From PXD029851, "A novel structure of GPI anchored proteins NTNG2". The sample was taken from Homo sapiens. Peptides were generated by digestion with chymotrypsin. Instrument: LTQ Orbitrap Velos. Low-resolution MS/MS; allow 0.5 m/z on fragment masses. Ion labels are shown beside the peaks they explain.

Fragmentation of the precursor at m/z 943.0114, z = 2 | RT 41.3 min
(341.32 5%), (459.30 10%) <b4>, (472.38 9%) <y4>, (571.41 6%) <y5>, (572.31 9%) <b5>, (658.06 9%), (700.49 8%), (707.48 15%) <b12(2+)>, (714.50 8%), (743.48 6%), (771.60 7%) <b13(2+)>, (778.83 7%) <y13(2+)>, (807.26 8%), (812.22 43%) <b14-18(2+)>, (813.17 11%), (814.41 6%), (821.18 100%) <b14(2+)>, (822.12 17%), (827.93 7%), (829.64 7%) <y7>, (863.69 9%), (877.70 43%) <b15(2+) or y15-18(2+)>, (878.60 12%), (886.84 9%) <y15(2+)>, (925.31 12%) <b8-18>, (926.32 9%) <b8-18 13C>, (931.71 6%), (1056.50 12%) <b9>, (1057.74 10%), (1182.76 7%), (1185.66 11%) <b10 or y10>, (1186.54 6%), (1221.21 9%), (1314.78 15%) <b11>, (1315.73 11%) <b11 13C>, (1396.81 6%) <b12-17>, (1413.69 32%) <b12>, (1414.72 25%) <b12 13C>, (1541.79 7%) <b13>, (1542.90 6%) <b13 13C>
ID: (ac)-ASEELQKDLEEVKVLL
Estimated confidence: 99%
Chemical formula: C83H141N19O30 | Explained intensity: 74% | Bonds covered: 9 of 15 | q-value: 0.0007 | Protein match: Calcyclin-binding protein (CACYBP, Q9HB71) | Taxon: Homo sapiens